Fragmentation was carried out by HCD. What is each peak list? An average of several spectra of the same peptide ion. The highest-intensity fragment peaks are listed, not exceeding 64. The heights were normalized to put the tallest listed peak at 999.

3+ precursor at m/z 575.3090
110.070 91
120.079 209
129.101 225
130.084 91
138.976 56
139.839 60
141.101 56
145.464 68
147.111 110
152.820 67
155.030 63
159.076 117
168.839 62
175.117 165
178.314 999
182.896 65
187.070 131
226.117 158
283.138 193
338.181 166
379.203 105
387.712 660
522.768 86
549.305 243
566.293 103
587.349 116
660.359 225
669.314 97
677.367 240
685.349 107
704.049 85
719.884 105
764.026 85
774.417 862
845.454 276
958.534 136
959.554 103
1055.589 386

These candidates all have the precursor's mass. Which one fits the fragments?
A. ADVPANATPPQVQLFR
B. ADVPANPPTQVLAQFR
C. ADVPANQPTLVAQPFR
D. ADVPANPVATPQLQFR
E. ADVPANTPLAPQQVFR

E
b and y ions with a match: 3 for A, 3 for B, 3 for C, 3 for D and 11 for E.

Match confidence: 0.99
Annotation:
- 120.079: imm F
- 159.076: a2
- 175.117: y1
- 187.070: b2
- 226.117: PQ internal
- 283.138: PAN internal
- 379.203: y6-NH3^2
- 387.712: y6^2
- 549.305: y4
- 669.314: b7
- 677.367: y5
- 719.884: y13^2
- 774.417: y6
- 845.454: y7
- 958.534: y8
- 1055.589: y9